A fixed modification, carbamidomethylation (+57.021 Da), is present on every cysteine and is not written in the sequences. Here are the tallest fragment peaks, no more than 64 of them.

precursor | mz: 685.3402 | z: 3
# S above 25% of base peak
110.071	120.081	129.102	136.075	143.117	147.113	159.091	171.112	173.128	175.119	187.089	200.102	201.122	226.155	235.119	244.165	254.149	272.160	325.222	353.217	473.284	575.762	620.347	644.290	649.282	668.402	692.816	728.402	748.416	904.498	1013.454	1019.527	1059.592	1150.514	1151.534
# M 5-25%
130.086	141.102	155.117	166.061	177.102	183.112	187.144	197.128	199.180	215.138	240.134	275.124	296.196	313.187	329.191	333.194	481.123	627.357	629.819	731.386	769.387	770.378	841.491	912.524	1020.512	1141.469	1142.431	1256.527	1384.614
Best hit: GLTVLWPHHQDFQ[Deamidated]SYPK
ID confidence: about even, 60%
Competing matches: GLTVLWPHHQ[Deamidated]DFQSYPK, about even, 40%
Source protein: Interleukin-1 receptor type 2 (IL1R2, P27930) | Residues: 382-398 | Species: Homo sapiens
Peak annotations (best match):
m/z 147.113: y_1
m/z 244.165: y_2
m/z 770.378: y_6
m/z 1013.454: y_8
m/z 1150.514: y_9
m/z 575.762: y_9++
m/z 644.290: y_10++
m/z 1384.614: y_11
m/z 692.816: y_11++
m/z 171.112: b_2
m/z 272.160: b_3
m/z 904.498: b_8
m/z 129.102: y_1-H2O
m/z 130.086: y_1-NH3
m/z 226.155: y_2-H2O
m/z 254.149: b_3-H2O
m/z 353.217: b_4-H2O
m/z 143.117: a_2
m/z 173.128: internal TV-CO
m/z 183.112: internal TV-H2O
m/z 187.144: internal LT-CO
m/z 197.128: internal LT-H2O
m/z 201.122: internal TV
m/z 215.138: internal LT
m/z 235.119: internal PH
m/z 275.124: internal HH
m/z 110.071: H immonium
m/z 120.081: F immonium
m/z 136.075: Y immonium
m/z 159.091: W immonium

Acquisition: This sample is of Homo sapiens origin. Spectra were acquired by HCD fragmentation.